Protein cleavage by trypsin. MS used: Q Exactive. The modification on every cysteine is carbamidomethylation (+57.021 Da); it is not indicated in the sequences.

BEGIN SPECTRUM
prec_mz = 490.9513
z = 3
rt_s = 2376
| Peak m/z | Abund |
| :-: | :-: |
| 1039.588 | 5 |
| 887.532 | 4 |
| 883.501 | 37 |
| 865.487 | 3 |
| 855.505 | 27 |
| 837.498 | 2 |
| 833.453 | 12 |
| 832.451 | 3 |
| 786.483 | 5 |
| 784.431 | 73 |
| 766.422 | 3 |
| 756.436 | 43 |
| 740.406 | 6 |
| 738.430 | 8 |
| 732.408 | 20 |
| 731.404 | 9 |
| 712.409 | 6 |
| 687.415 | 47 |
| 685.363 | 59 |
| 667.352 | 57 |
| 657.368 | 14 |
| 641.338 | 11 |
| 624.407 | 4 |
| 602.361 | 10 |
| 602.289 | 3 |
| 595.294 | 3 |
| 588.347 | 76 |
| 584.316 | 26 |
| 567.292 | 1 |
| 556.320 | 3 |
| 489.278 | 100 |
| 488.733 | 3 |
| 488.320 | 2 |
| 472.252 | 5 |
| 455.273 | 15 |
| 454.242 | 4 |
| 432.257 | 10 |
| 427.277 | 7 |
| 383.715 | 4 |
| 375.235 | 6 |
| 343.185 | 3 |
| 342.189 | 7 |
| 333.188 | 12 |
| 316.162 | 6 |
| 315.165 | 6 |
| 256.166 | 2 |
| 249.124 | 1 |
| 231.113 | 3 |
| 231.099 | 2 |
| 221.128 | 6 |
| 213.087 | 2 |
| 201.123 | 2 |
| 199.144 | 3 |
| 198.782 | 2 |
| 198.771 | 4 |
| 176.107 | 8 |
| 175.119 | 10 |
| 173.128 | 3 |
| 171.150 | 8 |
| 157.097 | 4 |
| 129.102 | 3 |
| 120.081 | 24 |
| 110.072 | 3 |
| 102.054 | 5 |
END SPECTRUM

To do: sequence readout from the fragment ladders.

The precursor ion at m/z 490.9513 carries charge 3+, so its neutral mass is 1469.832 Da.

Beginning at water plus a proton (19.018), read the y ions from the C-terminus:
y1 175.119: +156.101 = R
y3 333.188: +158.069 = perhaps A + S, or G + T (order unknown)
y4 432.257: +99.069 = V
y5 489.278: +57.021 = G
y6 588.347: +99.069 = V
y7 687.415: +99.068 = V
y8 786.483: +99.068 = V
y9 887.532: +101.049 = T
From the end of the y ladder to the whole peptide (MH+): 583.31 = an unassigned stretch

b series, N-terminal end first, starting from the mass of a proton (1.007):
b ion 342.189: +341.182 = an unassigned stretch
b ion 455.273: +113.084 = L/I
b ion 584.316: +129.043 = E
b ion 685.363: +101.047 = T
b ion 784.431: +99.068 = V
b ion 883.501: +99.070 = V
b ion 1039.588: +156.087 = perhaps R, or G + V (order unknown)

The steps fix {341.182}LETVVVGV{158.069}R, where a mass stands for residues that they leave open. Each L may be isoleucine.

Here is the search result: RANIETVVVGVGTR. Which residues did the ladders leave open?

The gap of 341.182 is RAN, calculated 341.181.
The gap of 158.069 is GT, calculated 158.069.
Total: 1469.831 Da calculated, 1469.832 Da from the precursor.

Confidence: 99%
Ion assignments: 175.12 (y1), 333.19 (y3), 432.26 (y4), 489.28 (y5), 588.35 (y6), 687.42 (y7), 786.48 (y8), 887.53 (y9), 342.19 (b3), 455.27 (b4), 584.32 (b5), 685.36 (b6), 343.19 (b6(2+)), 784.43 (b7), 883.50 (b8), 1039.59 (b10), 316.16 (y3-17), 472.25 (y5-17), 567.29 (b5-17), 667.35 (b6-18), 766.42 (b7-18), 383.72 (b7-18(2+)), 865.49 (b8-18), 427.28 (a4), 556.32 (a5), 657.37 (a6), 756.44 (a7), 855.51 (a8), 129.10 (int(VG-28)), 157.10 (int(VG)), 171.15 (int(VV-28)), 173.13 (int(TV-28)), 199.14 (int(VV)), 201.12 (int(TV)), 213.09 (int(ET-18)), 231.10 (int(ET)), 256.17 (int(VVG)), 315.17 (int(GVGT)), 102.05 (Imm-E)